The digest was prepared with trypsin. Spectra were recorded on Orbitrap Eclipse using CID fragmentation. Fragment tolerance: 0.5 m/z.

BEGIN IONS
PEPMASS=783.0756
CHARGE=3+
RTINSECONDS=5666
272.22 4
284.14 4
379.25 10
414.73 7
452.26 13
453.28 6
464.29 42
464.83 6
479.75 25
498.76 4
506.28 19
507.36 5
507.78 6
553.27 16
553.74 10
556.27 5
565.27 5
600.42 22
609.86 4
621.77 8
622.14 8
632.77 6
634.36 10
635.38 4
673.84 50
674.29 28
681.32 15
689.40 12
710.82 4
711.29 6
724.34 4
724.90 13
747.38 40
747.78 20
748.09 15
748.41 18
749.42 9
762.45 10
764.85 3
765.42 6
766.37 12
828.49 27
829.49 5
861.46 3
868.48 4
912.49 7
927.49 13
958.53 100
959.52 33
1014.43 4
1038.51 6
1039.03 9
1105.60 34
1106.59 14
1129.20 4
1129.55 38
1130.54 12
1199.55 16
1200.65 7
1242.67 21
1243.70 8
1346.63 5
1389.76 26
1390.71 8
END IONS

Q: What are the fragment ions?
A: 272.22 [y2+] | 414.73 [b4++] | 452.26 [b1+] | 464.29 [b5++] | 479.75 [y8++] | 506.28 [y4+] | 507.36 [y4+ M+1] | 553.27 [y9++] | 609.86 [y10++] | 621.77 [b8++] | 634.36 [y5+] | 635.38 [y5+ M+1] | 681.32 [b3+] | 710.82 [y12++] | 762.45 [y6+] | 828.49 [b4+] | 829.49 [b4+ M+1] | 861.46 [y7+] | 912.49 [b13-H2O++] | 927.49 [b5+] | 958.53 [y8+] | 959.52 [y8+ M+1] | 1014.43 [b6+] | 1038.51 [b15++] | 1105.60 [y9+] | 1106.59 [y9+ M+1] | 1129.55 [b7+] | 1130.54 [b7+ M+1] | 1242.67 [b8+] | 1243.70 [b8+ M+1] | 1389.76 [b9+] | 1390.71 [b9+ M+1]

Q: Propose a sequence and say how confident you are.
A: [TMTpro]-FNDFVSDIFPVQQPHPR [0.99]

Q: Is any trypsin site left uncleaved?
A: No, none.

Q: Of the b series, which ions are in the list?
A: b1, b3, b4, b5, b6, b7, b8, b9 and b15.

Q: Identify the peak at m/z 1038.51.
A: That peak, m/z 1038.51, is b15++: the first 15 residues (FNDFVSDIFPVQQPH), charge 2+.

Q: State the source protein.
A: Alkanesulfonate monooxygenase (KY5_1431, A0A291Q419), residues 156 to 172.